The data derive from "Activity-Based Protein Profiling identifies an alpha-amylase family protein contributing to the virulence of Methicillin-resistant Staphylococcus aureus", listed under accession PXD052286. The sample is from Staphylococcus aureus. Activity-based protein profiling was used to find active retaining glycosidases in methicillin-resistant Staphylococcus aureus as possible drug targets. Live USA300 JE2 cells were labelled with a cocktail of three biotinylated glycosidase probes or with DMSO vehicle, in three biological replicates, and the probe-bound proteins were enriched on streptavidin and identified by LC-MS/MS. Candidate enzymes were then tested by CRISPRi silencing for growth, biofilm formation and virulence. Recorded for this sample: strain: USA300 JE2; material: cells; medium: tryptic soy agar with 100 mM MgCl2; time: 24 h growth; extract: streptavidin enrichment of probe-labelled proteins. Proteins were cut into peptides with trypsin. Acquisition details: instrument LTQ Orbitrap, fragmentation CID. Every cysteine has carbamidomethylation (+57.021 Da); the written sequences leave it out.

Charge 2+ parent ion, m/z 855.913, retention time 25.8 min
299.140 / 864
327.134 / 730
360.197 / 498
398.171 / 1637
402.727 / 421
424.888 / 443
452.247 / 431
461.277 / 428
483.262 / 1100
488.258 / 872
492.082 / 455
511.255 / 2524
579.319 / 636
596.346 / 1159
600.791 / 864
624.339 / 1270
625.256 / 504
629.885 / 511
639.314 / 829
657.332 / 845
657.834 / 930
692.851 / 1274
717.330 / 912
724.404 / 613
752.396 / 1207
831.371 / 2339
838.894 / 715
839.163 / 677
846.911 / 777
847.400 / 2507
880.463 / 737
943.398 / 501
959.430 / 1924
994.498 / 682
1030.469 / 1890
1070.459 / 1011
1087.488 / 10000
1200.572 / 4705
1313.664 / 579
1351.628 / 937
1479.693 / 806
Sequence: YYAIIGAQNNDQQGR (0.99)
Formula: C73H111N23O25
Matched intensity: 88%
Measured neutral mass: 1709.811 Da
Peak identities: 1087.488 [y10] | 1200.572 [y11] | 511.255 [b4] | 847.400 [precursor-NH3++] | 831.371 [y7] | 959.430 [y8] | 1030.469 [y9] | 398.171 [b3] | 692.851 [y13++] | 624.339 [b5] | 752.396 [b7] | 596.346 [a5] | 483.262 [a4] | 1070.459 [y10-NH3] | 1351.628 [b12] | 657.834 [y12++ 13C] | 717.330 [y6] | 488.258 [y4] | 600.791 [y11++] | 299.140 [a2] | 657.332 [y12++] | 1479.693 [b13] | 846.911 [precursor-H2O++] | 880.463 [b8] | 327.134 [b2] | 994.498 [b9] | 724.404 [a7] | 1313.664 [y12] | 360.197 [y3] | 461.277 [internal-YAII]